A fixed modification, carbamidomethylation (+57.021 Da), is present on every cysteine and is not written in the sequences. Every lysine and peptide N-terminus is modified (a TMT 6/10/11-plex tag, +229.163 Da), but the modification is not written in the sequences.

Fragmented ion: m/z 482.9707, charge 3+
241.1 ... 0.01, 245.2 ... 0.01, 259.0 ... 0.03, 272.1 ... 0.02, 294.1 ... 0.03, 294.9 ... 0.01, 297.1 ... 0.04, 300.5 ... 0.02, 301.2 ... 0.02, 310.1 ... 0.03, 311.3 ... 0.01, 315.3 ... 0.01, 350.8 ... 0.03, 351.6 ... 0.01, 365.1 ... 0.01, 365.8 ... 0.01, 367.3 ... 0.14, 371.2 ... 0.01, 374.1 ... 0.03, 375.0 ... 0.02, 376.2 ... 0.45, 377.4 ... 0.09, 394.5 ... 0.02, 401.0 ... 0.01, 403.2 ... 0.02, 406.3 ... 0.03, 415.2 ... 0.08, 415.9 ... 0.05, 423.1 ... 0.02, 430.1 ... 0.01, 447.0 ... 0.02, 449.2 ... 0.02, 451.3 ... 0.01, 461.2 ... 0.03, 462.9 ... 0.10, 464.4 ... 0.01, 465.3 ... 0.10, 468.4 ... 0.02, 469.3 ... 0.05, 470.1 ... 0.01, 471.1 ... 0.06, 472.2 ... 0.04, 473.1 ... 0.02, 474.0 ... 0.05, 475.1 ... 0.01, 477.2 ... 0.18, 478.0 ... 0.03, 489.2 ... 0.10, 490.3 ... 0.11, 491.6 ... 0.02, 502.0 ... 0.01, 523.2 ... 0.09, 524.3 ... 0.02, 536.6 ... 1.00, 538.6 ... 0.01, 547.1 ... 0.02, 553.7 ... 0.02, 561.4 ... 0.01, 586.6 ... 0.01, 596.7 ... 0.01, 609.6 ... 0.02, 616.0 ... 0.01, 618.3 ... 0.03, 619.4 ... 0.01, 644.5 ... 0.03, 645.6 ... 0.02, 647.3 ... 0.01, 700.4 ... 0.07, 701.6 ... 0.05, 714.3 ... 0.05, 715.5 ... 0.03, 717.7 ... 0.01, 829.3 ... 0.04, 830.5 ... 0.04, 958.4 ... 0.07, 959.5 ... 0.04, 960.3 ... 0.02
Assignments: 350.8: b(4)++, 374.1: y(4)++, 376.2: y(1), 377.4: y(1) 13C, 415.2: b(5)++, 477.2: precursor-H2O+++, 489.2: y(2), 490.3: b(2), 536.6: b(7)++, 618.3: y(3), 619.4: y(3) 13C, 700.4: b(4), 958.4: b(6), 959.5: b(6) 13C
Leading candidate: FIPLEELK
ID confidence: very high, 99%
Other contenders: n/a
Mods: only the fixed ones; Theoretical neutral mass: 1445.8899 Da; Mass error: +0.2 ppm; Protein match: Thymocyte nuclear protein 1 (Thyn1, Q91YJ3); Precursor neutral mass: 1445.890 Da; Residues the ladder does not order: F1-I2, P3-L4

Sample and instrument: Organisms in this study: Homo sapiens and Mus musculus. The study asks how loss or mutation of the proteasome shuttle UBQLN2, linked to familial ALS/FTD, changes the proteome of mouse neural tissue. This dataset is one TMT10-plex of hippocampus from Ubqln2 knockout and wild-type littermate male mice. It was split into 12 high-pH reversed-phase fractions, each analysed by SPS-MS3. The sample: material: hippocampus; tmt channels: Ubqln2 knockout and wild type littermates mixed; method: TMT10-plex SPS-MS3, Orbitrap Fusion; fraction: 2. The proteins underwent trypsin digestion. Fragmentation | CID. MS2 resolution: low (0.5 m/z tolerance).